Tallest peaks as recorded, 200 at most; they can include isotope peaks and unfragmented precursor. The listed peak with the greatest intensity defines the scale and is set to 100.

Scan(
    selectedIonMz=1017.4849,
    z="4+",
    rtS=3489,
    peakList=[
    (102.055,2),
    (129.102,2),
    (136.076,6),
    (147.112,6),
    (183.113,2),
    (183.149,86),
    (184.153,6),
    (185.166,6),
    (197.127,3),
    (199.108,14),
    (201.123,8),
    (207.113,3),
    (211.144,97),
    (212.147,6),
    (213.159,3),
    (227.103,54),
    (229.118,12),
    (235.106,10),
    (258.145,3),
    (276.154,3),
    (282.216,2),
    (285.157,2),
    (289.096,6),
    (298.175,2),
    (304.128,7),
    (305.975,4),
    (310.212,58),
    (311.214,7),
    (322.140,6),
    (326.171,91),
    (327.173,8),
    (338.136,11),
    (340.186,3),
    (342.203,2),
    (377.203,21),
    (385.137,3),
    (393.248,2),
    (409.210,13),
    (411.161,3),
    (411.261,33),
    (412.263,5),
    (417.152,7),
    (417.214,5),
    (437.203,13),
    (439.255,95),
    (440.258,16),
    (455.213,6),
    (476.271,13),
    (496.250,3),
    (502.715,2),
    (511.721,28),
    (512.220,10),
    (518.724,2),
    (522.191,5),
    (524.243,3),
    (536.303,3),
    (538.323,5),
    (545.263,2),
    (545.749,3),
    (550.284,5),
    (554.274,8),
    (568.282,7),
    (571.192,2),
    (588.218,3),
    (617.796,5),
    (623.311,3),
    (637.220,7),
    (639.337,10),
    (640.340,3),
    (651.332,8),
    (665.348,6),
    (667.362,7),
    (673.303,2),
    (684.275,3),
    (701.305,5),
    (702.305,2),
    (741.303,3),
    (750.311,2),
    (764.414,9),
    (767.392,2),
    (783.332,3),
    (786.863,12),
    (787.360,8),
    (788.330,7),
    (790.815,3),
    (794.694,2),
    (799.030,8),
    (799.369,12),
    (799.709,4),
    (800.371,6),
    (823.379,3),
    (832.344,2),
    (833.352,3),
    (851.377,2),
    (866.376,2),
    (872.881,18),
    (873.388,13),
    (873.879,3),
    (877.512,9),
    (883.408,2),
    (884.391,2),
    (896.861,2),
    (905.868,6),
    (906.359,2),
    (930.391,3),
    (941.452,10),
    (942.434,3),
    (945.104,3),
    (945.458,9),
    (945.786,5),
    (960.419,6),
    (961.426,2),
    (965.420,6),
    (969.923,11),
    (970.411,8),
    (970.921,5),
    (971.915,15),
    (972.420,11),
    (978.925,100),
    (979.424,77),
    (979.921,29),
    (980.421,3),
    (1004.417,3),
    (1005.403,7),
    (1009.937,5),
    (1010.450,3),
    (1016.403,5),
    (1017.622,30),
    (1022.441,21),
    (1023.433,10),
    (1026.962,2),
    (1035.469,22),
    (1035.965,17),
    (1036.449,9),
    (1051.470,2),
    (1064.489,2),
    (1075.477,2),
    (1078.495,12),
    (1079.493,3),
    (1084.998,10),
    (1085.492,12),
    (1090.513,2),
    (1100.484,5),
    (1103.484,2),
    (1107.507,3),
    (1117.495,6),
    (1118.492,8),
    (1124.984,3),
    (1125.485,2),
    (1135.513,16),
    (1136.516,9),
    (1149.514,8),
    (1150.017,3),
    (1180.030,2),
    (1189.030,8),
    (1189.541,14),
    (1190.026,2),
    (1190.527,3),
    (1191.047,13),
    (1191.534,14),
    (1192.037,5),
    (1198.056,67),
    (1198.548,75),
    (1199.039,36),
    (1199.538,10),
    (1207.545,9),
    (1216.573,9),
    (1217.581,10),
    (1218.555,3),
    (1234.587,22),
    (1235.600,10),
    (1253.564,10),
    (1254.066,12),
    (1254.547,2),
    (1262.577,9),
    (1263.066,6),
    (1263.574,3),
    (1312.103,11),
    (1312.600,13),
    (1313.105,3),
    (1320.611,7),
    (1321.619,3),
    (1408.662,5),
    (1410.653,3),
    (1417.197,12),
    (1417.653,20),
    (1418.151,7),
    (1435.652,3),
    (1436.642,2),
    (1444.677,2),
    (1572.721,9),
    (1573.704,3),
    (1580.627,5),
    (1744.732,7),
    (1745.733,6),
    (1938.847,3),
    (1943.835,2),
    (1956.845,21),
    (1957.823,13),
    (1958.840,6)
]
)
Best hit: YASIC[+57.0215]QQNGLVPIVEPEVIPDGDHDLEHC[+71.0371]QYVTEK (fair)
Fragment matches:
y1	147.11
y2	276.15
y3	377.20
y4	476.27
y5	639.34
y6	767.39
y7	941.45
y8	1078.50
y9	1207.55
y10	1320.61
y11	1435.65
y12	1572.72
y12(2+)	786.86
y14	1744.73
y14(2+)	872.88
y15(2+)	930.39
y16	1956.85
y16(2+)	978.93
y17(2+)	1035.47
y18(2+)	1085.00
y19(2+)	1149.51
y20(2+)	1198.06
y20(3+)	799.03
y21(2+)	1262.58
y22(2+)	1312.10
y24(2+)	1417.20
y24(3+)	945.10
b2	235.11
b3	322.14
b7	851.38
b8	965.42
b9	1022.44
b10	1135.51
b11	1234.59
y1-18	129.10
y2-18	258.15
y9-18	1189.54
y11-18	1417.65
y16-18	1938.85
y16-18(2+)	969.92
y16-17(2+)	970.41
y17-17(2+)	1026.96
y20-18(2+)	1189.03
y21-18(2+)	1253.56
y24-17(2+)	1408.66
b3-18	304.13
b4-18	417.21
b7-18	833.35
b9-18	1004.42
b9-17	1005.40
b10-18	1117.50
b10-17	1118.49
b11-18	1216.57
b11-17	1217.58
a2	207.11
a7	823.38
int(SI-18)	183.11
int(PI-28)	183.15
int(LV-28)	185.17
int(VP)	197.13
int(EP-28)	199.11
int(SI)	201.12
int(PI)	211.14
int(LV)	213.16
int(EP)	227.10
int(VE)	229.12
int(NGL)	285.16
int(C[+57.0215]Q)	289.10
int(LVP)	310.21
int(VEP)	326.17
int(IVE)	342.20
int(PDGD)	385.14
int(C[+57.0215]QQ)	417.15
int(PIVE)	439.26
int(VEPE)	455.21
int(PDGDH)	522.19
int(PDGDHD)	637.22
int(PEVIPD)	651.33
int(PIVEPE)	665.35
immonium E	102.06
immonium Y	136.08
int(PI-28) 13C	184.15
int(PI) 13C	212.15
int(LVP) 13C	311.21
int(VEP) 13C	327.17
int(PIVE) 13C	440.26
y5 13C	640.34
y12(2+) 13C	787.36
y20(3+) 13C	799.37
y20(3+) 13C2	799.71
y14(2+) 13C	873.39
y16-17(2+) 13C	970.92
y16(2+) 13C	979.42
y16(2+) 13C2	979.92
y16(2+) 13C3	980.42
y17(2+) 13C	1035.97
y8 13C	1079.49
y18(2+) 13C	1085.49
b10 13C	1136.52
y19(2+) 13C	1150.02
y20(2+) 13C	1198.55
b11 13C	1235.60
y21-18(2+) 13C	1254.07
y22(2+) 13C	1312.60
y22(2+) 13C2	1313.11
y10 13C	1321.62
y14 13C	1745.73

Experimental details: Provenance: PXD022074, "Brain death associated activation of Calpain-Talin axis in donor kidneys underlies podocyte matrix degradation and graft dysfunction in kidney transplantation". Source species: Homo sapiens. Experimental condition: run type: fraction series; material: kidney cortex biopsy, pooled; fraction: gel slice 15. Peptides were produced with trypsin as the protease. The mass spectrometer was Q Exactive HF.